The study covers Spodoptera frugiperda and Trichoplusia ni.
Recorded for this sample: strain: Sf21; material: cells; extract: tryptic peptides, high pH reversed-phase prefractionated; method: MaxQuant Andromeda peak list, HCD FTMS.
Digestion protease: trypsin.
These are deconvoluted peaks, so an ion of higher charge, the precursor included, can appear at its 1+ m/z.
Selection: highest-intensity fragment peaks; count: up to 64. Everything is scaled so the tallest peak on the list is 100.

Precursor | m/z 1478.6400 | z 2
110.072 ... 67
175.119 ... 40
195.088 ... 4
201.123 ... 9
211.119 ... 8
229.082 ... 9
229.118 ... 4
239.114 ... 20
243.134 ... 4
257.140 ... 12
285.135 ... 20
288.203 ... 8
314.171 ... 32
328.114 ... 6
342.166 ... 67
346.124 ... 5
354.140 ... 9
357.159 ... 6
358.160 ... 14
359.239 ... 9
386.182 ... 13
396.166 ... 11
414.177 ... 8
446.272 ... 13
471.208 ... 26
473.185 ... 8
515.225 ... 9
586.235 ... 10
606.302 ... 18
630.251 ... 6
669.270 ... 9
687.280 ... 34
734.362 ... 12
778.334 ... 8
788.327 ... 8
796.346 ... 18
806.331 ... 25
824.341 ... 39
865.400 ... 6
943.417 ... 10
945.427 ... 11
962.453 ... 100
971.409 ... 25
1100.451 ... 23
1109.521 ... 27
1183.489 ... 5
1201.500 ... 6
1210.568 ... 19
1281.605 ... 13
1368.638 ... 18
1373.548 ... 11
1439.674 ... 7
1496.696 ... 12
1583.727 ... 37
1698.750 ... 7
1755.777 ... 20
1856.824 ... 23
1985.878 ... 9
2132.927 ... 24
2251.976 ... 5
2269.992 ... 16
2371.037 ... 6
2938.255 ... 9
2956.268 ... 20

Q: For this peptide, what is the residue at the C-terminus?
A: Arginine (R).

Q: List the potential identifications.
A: {"[Acetyl]-ADIEDTHFETGDSGASATFPMQC[Carbamidomethyl]SALR": "near certain"}

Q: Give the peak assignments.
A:
175.12 → y1
288.20 → y2
359.24 → y3
446.27 → y4
606.30 → y5
734.36 → y6
865.40 → y7
962.45 → y8
1109.52 → y9
1210.57 → y10
1281.61 → y11
1368.64 → y12
1439.67 → y13
1496.70 → y14
1583.73 → y15
1698.75 → y16
1755.78 → y17
1856.82 → y18
1985.88 → y19
2132.93 → y20
2269.99 → y21
2371.04 → y22
229.08 → b2
342.17 → b3
471.21 → b4
586.24 → b5
687.28 → b6
824.34 → b7
971.41 → b8
1100.45 → b9
1201.50 → b10
1373.55 → b12
945.43 → y8-NH3
2251.98 → y21-H2O
669.27 → b6-H2O
806.33 → b7-H2O
1183.49 → b10-H2O
314.17 → a3
796.35 → a7
943.42 → a8
2956.27 → prec
201.12 → int(DI-CO)
211.12 → int(TH-CO)
229.12 → int(DI)
239.11 → int(TH)
243.13 → int(IE)
257.14 → int(HF-CO)
285.14 → int(HF)
328.11 → int(EDT-H2O)
346.12 → int(EDT)
354.14 → int(DTH)
357.16 → int(PMQ)
358.16 → int(DIE)
386.18 → int(THF)
396.17 → int(HFE-H2O)
414.18 → int(HFE)
473.19 → int(DIED)
515.23 → int(THFE)
110.07 → imm(H)

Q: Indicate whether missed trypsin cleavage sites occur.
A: Zero missed sites.

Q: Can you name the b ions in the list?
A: b2, b3, b4, b5, b6, b7, b8, b9, b10 and b12.

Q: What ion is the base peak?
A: What appears at m/z 962.453 is y8, namely the last 8 residues (PMQCSALR), charge 1+.